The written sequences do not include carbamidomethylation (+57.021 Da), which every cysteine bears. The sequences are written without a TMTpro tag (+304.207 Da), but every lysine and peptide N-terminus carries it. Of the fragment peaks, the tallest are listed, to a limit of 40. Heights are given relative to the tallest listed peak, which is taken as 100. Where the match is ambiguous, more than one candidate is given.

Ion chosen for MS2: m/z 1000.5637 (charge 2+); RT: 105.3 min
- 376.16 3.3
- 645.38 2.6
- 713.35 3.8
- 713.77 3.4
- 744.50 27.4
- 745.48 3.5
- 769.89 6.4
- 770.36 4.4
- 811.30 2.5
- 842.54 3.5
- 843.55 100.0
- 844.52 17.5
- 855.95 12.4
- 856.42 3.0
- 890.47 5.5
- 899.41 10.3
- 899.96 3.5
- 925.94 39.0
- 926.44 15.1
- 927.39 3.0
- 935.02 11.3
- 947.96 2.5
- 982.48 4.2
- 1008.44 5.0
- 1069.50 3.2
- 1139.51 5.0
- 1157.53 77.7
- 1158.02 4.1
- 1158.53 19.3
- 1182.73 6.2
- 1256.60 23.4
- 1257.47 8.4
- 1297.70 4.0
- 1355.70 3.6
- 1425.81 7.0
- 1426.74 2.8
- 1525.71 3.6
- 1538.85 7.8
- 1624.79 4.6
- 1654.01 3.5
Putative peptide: AVGLVVPELDGALDGSAL, probability 99%
Modified residues: only the fixed ones
Monoisotopic mass: 1999.1162 Da
Explained intensity: 66%
Backbone bonds with an ion: 11 of 17
Taxon: Streptomyces formicae
Observed mass: 1999.113 Da
Cleavage: one end was not made by the enzyme
Stretches of unproven order: G3-L4, P7-E8, G11-A12, G15-L18
Peak annotations:
1157.53 y12
1256.60 y13
1355.70 y14
1525.71 y16
1624.79 y17
376.16 b1
645.38 b4
744.50 b5
843.55 b6
1069.50 b8
1182.73 b9
1297.70 b10
1425.81 b12
1538.85 b13
1654.01 b14
1139.51 y12-H2O
745.48 b5 isotope
844.52 b6 isotope
1257.47 y13 isotope
1426.74 b12 isotope

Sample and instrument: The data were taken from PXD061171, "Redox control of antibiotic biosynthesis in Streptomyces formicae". The material is from Streptomyces formicae. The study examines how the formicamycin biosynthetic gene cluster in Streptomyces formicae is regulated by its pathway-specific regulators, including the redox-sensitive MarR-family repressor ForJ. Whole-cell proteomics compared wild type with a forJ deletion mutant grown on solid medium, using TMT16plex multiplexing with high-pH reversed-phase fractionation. Sample conditions: material: whole-cell biomass; medium: SFM agar; time: 5 days growth. Protease used: trypsin. The spectra come from Orbitrap Eclipse, and fragmentation was by CID. Fragments were measured at unit resolution, so match them within 0.5 m/z.